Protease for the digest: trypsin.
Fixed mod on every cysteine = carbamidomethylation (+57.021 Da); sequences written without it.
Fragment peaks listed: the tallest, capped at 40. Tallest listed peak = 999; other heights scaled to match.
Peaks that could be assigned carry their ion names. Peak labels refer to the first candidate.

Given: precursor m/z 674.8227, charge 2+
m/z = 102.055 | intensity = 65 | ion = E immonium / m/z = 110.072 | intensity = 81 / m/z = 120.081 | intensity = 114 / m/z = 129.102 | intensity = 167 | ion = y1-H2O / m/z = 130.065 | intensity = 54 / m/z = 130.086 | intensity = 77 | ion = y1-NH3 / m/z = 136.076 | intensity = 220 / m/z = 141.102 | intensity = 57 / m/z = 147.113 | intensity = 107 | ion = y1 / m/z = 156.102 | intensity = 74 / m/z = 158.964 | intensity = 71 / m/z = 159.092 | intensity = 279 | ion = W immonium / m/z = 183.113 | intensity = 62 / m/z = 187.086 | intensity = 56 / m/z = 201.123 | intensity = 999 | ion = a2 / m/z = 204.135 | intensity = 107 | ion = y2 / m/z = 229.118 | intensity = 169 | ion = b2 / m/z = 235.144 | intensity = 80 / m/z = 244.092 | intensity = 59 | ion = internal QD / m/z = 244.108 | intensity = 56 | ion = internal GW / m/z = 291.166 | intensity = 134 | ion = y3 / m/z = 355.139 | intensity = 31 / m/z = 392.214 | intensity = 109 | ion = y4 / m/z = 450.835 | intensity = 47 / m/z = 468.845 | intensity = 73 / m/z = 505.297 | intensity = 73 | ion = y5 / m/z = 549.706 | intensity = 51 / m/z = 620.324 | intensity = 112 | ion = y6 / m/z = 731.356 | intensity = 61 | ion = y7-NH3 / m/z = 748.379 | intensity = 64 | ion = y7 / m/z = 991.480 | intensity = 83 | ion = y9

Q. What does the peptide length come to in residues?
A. 12 residues long.

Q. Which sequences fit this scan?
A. DIEGWQDLTSGK
Reliability: 99%

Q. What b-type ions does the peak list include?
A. b2.

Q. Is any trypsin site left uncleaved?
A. The peptide contains none.

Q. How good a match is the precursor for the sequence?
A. m/z (calc) = 674.8226; error = +0.1 ppm.

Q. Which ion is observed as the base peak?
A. m/z 201.123 corresponds to a2, i.e. the first 2 residues (DI), charge 1+, minus CO.